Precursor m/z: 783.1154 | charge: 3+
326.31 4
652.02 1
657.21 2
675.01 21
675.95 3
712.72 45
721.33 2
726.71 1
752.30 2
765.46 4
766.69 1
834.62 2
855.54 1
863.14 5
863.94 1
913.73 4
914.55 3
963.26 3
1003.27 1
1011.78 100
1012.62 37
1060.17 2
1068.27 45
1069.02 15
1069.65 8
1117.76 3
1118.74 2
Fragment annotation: [(657.21, "y11++"), (863.14, "y15++"), (913.73, "y16++ +T"), (963.26, "y17++ +V"), (1011.78, "y18++ +P"), (675.01, "y18+++"), (1068.27, "y19++ +L"), (712.72, "y19+++"), (1117.76, "y20++ +V"), (326.31, "b3 +IVL")]
Shortlist:
1) IVLPVTGLIELHDILSNIMEK (confidence 99%)
Elemental formula: C107H183N25O31S
Theoretical neutral mass: 2346.3233 Da
Share of listed intensity explained: 73%
Cleavages seen: 7 of 20
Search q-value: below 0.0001
Observed mass: 2346.324 Da

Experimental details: Organisms in this study: Bathymodiolus thermophilus and Bathymodiolus azoricus. Experimental condition: material: gill tissue. Cleaved with trypsin. Fragment tolerance: 0.5 m/z.